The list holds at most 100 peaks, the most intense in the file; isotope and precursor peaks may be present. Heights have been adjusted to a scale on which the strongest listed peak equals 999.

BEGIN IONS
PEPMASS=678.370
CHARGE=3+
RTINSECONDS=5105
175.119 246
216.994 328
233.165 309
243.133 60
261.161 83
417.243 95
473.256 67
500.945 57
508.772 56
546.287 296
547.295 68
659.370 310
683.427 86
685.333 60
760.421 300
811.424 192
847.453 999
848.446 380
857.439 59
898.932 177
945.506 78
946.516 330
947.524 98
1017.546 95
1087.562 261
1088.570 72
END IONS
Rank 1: FIQKELADAAVSTIEIER
Probability correct: 99%
Mods: none; Elemental formula: C90H149N23O30; Share of listed intensity explained: 74%; Bond coverage: 10 of 17; Source protein: Small ribosomal subunit protein uS3 (rpsC, P59186); Position in protein: 41-58; Observed mass: 2032.088 Da; Residues the ladder does not order: F1-I2, Q3-D8, I16-E17
Fragment matches: y1 175.12, y3 417.24, y4 546.29, y5 659.37, y6 760.42, y7 847.45, y8 946.52, y9 1017.55, b2 261.16, b8 945.51, b8^2+ 473.26, b9^2+ 508.77, b10 1087.56, a2 233.17, int EL 243.13, y4 13C 547.30, y8 13C 947.52, b10 13C 1088.57

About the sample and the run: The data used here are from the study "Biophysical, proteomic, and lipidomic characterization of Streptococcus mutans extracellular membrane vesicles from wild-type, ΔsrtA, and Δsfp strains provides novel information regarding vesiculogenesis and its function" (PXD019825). The sample material stems from Streptococcus mutans serotype C. The sample: material: cytoplasmic membrane; medium: Terleckyj defined medium; genotype: sfp deletion. Protein cleavage by trypsin. Instrument used: Q Exactive HF.